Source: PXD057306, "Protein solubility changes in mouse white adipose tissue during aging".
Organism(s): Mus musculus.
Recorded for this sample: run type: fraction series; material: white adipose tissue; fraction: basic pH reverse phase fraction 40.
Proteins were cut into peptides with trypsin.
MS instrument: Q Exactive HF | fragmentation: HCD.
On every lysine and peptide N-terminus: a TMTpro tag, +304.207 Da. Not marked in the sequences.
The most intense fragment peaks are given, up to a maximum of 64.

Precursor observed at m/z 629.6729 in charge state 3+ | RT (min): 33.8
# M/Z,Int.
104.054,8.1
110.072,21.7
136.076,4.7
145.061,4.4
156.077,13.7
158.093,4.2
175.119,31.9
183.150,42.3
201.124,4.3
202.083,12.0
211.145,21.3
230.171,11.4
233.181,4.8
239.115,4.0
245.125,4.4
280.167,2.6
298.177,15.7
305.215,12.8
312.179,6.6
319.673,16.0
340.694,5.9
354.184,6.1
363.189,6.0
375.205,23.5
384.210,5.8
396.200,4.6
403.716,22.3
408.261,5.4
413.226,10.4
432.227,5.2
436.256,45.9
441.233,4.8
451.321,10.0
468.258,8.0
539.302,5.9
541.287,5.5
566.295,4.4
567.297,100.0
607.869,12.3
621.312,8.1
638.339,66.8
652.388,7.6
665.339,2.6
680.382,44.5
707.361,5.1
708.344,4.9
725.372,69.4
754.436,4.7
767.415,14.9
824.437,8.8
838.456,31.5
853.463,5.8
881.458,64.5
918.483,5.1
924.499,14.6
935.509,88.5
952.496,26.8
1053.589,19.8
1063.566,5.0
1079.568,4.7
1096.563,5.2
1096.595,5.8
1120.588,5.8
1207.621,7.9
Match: MMLSGGAPLSPQTHR 99%
Calculated monoisotopic mass: 1885.9827 Da
Explained intensity: 84%
Cleavages seen: 14 of 14
Peak labels: 104.054 imm. M, 110.072 imm. H, 145.061 internal SG, 158.093 y1-NH3, 175.119 y1, 183.150 internal PL-CO, 201.124 internal LS, 202.083 internal SGG, 211.145 internal PL, 239.115 internal TH, 280.167 internal PLS-H2O, 298.177 internal PLS, 305.215 tag ion, 312.179 y2, 319.673 y5++, 354.184 y6-H2O++, 363.189 y6++, 396.200 y3-NH3, 408.261 a1, 413.226 y3, 436.256 b1, 468.258 y8++, 539.302 a2, 541.287 y4, 567.297 b2, 621.312 y5-NH3, 638.339 y5, 652.388 a3, 680.382 b3, 707.361 y6-H2O, 708.344 y6-NH3, 725.372 y6, 767.415 b4, 824.437 b5, 838.456 y7, 853.463 a6, 881.458 b6, 918.483 y8-NH3, 924.499 a7, 935.509 y8, 952.496 b7, 1063.566 y10, 1120.588 y11, 1207.621 y12